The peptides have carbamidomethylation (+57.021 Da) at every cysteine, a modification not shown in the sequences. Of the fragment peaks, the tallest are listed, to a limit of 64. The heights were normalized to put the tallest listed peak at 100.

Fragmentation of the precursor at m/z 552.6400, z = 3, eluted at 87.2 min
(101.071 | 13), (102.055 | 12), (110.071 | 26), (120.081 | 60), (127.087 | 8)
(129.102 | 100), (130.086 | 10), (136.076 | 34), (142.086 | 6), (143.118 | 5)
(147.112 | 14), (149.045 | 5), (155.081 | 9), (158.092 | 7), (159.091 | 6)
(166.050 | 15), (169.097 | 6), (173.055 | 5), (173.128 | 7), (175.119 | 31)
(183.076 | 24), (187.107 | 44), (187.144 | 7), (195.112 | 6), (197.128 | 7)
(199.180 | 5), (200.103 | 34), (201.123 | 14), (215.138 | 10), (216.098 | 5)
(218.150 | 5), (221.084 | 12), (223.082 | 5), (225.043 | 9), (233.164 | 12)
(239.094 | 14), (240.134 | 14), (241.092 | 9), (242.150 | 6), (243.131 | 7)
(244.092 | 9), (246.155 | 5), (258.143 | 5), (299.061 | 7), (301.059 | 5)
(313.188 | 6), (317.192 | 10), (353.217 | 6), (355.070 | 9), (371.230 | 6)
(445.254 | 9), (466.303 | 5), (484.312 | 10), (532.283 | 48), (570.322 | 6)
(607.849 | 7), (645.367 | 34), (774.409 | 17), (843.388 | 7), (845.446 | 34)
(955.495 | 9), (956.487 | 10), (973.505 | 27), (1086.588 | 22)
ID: AQLEKLQAEISQAAR
Match confidence: 0.99
Formula: C70H122N22O24
Precursor mass error: -1.2 ppm
Intensity explained: 41%
Protein match: U4/U6 small nuclear ribonucleoprotein Prp3 (PRPF3, O43395)
Observed mass: 1654.898 Da
Residues whose order the peaks leave open: A1-Q2
Peak labels: 175.119: y1, 246.155: y2, 317.192: y3, 445.254: y4, 532.283: y5, 645.367: y6, 774.409: y7, 845.446: y8, 973.505: y9, 1086.588: y10, 607.849: y11^2+, 200.103: b2, 313.188: b3, 570.322: b5, 158.092: y1-17, 955.495: y9-18, 956.487: y9-17, 183.076: b2-17, 353.217: internal-LEK-18, 371.230: internal-LEK, 484.312: internal-LEKL, 101.071: Q immonium, 102.055: E immonium

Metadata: The sample originates from Homo sapiens. Experimental condition: material: primary fibroblasts; treatment: untreated control; extract: nuclear protein fraction; method: LC-MS/MS Q Exactive, data-dependent, label-free. Peptides were generated by digestion with trypsin. Spectra were acquired by HCD fragmentation.